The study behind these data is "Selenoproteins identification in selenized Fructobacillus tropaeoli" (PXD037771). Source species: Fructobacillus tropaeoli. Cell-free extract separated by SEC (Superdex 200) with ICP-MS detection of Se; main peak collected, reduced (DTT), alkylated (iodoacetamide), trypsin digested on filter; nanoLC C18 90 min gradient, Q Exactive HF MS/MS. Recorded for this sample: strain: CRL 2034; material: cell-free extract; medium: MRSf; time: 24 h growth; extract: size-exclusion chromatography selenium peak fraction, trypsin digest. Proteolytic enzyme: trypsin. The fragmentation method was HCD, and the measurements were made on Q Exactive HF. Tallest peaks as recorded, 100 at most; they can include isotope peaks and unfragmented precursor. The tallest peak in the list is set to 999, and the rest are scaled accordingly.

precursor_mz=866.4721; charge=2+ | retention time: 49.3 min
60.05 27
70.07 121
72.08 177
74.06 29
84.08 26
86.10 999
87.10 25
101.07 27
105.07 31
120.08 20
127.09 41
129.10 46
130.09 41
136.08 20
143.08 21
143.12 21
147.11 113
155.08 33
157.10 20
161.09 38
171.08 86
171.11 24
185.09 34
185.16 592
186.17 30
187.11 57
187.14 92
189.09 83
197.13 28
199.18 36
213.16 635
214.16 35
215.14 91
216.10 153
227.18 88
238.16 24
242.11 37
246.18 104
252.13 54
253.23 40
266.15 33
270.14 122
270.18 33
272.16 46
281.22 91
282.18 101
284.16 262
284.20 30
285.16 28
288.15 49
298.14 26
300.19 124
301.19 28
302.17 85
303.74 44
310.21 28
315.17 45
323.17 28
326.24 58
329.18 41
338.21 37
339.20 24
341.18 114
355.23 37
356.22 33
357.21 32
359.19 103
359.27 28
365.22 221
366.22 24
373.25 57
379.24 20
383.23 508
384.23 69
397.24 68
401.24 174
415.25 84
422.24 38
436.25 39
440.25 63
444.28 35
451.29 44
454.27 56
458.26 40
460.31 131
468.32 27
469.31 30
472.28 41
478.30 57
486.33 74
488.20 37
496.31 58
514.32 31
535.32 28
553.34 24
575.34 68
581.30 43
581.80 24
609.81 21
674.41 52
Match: IVSTLGPSSTDVDTIVK (prob. 0.99)
Molecular formula: C75H130N18O28 | Precursor error: -0.3 ppm | Explained intensity: 73% | Cleavages seen: 11 of 16 | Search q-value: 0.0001 | Protein: Pyruvate kinase (FTRO_0020520, A0A3F3GXP2) | Residues: 6-22 | Organism: Fructobacillus tropaeoli | Observed mass: 1730.930 Da | Order taken from the database: I1-V2, P7-D11
Fragment annotation: imm. L/I 86.10, b2 213.16, a2 185.16, b4-H2O 383.23, internal STL-H2O 284.16, imm. V 72.08, b4 401.24, y4 460.31, b3 300.19, internal VST-H2O 270.14, imm. P 70.07, y1 147.11, y2 246.18, internal STLG 359.19, b3-H2O 282.18, internal TL-CO 187.14, internal TL 215.14, internal ST-H2O 171.08, internal STL 302.17, internal ST 189.09, a5 486.33, b4-H2O isotope 384.23, y5 575.34, b5-H2O 496.31, a4 373.25, internal VS 187.11, y6 674.41, internal VST 288.15, y1-H2O 129.10, internal TLG 272.16, y11 2+ 581.30, internal GP-CO 127.09, y1-NH3 130.09, internal ST-CO 161.09, internal GPS 242.11, internal PSSTD 488.20, b2 isotope 214.16, internal PS 185.09, internal GP 155.08, b5 514.32, a2 isotope 186.17, imm. T 74.06, y3 359.27, internal STL-H2O isotope 285.16, internal TL-H2O 197.13, imm. S 60.05, imm. K-NH3 84.08, imm. L/I isotope 87.10, b6-H2O 553.34, y11 2+ isotope 581.80, internal LG 171.11, internal LG-CO 143.12, y12 2+ 609.81, internal PS-CO 157.10